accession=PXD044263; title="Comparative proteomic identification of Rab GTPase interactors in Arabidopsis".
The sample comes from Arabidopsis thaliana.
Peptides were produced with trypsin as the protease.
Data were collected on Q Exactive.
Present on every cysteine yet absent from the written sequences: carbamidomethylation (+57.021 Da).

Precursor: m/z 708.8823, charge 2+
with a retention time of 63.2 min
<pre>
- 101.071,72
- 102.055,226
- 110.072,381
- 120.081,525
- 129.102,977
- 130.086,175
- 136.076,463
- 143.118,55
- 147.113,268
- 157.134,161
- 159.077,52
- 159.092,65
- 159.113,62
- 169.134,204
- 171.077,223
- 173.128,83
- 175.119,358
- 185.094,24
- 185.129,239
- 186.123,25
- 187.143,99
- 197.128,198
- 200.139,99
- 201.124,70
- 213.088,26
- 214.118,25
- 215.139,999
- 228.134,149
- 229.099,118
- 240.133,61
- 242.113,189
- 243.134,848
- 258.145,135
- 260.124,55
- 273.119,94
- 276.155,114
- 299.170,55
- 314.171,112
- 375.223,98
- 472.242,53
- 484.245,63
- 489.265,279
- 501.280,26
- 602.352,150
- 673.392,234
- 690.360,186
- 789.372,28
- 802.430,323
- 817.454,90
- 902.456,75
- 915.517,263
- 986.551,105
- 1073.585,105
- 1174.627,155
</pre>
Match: IETSALEALNVEK [99%]
Chemical formula: C61H105N15O23; Monoisotopic mass: 1415.7508 Da; Share of listed intensity explained: 65%; Bonds covered: 11 of 12; Order not shown by the fragments: I1-E2
Peak labels: 102.055 imm(E) | 129.102 y1-H2O | 130.086 y1-NH3 | 147.113 y1 | 157.134 int(AL-CO) | 159.077 int(SA) | 185.129 int(AL) | 186.123 int(NV-CO) | 200.139 int(LN-CO) | 214.118 int(NV) | 215.139 a2 | 228.134 int(LN) | 242.113 int(TSA-H2O) | 243.134 b2 | 258.145 y2-H2O | 260.124 int(TSA) | 276.155 y2 | 299.170 int(ALN) | 314.171 int(ALE) | 375.223 y3 | 472.242 y4-NH3 | 484.245 b5-H2O | 489.265 y4 | 602.352 y5 | 673.392 y6 | 802.430 y7 | 915.517 y8 | 986.551 y9 | 1073.585 y10 | 1174.627 y11